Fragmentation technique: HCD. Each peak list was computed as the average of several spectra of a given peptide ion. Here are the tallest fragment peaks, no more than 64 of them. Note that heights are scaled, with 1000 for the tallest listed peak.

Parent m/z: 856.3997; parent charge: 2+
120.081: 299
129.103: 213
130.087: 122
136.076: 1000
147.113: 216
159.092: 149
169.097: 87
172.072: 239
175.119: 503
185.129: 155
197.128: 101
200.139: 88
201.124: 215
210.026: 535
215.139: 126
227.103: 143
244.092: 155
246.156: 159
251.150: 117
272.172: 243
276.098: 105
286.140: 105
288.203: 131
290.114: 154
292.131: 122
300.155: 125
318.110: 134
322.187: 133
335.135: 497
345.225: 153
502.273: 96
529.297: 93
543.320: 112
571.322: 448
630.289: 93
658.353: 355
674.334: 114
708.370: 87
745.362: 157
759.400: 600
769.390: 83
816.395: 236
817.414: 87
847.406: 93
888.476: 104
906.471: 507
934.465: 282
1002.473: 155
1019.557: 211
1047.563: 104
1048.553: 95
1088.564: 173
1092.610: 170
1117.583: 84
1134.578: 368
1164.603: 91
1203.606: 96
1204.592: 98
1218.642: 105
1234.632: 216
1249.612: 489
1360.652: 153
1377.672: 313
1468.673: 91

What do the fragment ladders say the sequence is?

Neutral mass 1710.785 Da (precursor m/z 856.3997, 2+).

y series | from C-terminus | start H2O + H+ (19.018):
y1 175.119: +156.101 = R
y2 246.156: +71.037 = A
y3 345.225: +99.069 = V
y5 571.322: +226.097 = a gap consistent with E + P
y6 658.353: +87.031 = S
y7 759.400: +101.047 = T
y8 906.471: +147.071 = F
y9 1019.557: +113.086 = L/I
y10 1134.578: +115.021 = maybe D
y11 1249.612: +115.034 = D
y12 1377.672: +128.060 = Q
From the last y ion to the intact peptide (MH+): 334.12 = residues not identified by this step

b ions in order from the N-terminus, measured from a proton (1.007):
b2 172.072: +171.065 = a gap consistent with G + N
b3 335.135: +163.063 = Y

Result: {171.065}YQD{115.021}LFTS{226.097}VAR, incomplete where a mass is shown. L = Leu or Ile.

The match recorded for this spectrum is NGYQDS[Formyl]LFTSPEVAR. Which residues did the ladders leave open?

171.065 Da is NG, whose residues add up to 171.064.
115.021 Da is S[Formyl], whose residues add up to 115.027.
226.097 Da is PE, whose residues add up to 226.095.
The peptide's calculated mass is 1710.785 Da.

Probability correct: 99%
Ions assigned: {"immonium Y": 136.076, "y7": 759.400, "y8": 906.471, "y1": 175.119, "b3": 335.135, "y11": 1249.612, "y5": 571.322, "y10": 1134.578, "y6": 658.353, "y12": 1377.672, "immonium F": 120.081, "b2": 172.072, "y9": 1019.557, "y2": 246.156, "internal QD": 244.092, "y12-NH3": 1360.652, "y3": 345.225, "internal PE": 227.103, "b3-NH3": 318.110, "internal EVA": 300.155, "internal YQ": 292.131, "internal TSP": 286.140}